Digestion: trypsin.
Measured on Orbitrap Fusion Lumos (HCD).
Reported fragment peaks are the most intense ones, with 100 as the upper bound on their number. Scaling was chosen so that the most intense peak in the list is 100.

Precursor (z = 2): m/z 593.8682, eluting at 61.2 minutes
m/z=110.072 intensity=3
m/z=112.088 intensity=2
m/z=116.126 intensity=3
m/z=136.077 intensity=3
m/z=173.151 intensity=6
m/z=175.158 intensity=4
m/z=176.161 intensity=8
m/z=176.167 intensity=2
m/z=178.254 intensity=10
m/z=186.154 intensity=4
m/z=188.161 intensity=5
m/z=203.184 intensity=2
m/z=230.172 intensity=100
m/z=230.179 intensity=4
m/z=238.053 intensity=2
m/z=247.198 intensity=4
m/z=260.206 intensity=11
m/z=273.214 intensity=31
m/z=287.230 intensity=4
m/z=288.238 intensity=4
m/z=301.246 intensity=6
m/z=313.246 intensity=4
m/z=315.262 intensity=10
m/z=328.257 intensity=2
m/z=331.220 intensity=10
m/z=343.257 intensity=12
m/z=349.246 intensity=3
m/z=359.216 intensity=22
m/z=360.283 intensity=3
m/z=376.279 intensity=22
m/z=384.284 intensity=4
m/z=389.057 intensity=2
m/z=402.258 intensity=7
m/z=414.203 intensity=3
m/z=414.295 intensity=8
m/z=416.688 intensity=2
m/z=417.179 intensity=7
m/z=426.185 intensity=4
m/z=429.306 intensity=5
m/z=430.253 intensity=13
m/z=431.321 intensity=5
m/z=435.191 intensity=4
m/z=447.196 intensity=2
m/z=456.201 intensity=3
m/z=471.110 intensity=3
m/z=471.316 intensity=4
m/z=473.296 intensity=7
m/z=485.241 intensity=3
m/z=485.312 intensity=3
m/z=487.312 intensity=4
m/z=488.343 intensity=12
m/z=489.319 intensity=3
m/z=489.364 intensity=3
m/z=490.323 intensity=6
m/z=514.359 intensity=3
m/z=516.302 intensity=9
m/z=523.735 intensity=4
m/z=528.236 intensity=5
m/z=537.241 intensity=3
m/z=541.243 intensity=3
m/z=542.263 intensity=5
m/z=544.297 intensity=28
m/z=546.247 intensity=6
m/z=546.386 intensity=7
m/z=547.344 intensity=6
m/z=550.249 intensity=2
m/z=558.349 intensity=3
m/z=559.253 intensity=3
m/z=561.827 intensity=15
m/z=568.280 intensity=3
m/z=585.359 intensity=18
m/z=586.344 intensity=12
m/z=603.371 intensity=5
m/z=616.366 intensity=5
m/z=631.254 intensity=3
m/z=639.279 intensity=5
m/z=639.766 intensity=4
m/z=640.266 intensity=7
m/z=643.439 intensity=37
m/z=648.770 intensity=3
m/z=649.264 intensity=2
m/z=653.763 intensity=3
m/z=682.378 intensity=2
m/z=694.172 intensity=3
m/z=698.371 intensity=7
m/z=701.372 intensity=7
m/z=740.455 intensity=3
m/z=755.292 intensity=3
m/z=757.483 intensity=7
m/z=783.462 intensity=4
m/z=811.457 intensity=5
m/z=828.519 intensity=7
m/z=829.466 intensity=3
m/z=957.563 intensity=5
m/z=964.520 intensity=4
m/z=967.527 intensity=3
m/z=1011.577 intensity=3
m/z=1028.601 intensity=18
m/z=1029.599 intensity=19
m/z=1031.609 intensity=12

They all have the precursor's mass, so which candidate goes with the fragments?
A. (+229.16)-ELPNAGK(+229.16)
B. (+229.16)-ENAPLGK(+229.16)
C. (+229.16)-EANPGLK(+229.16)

C
The b and y ions that match come to 4 for A, 7 for B and 11 for C.

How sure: secure
Fragment annotation: 376.28 y1, 489.36 y2, 546.39 y3, 643.44 y4, 757.48 y5, 828.52 y6, 359.22 b1, 430.25 b2, 544.30 b3, 698.37 b5, 811.46 b6, 740.46 y5-NH3, 331.22 a1, 402.26 a2, 516.30 a3, 783.46 a6, 585.36 precursor-NH3^2, 230.17 cleaved tag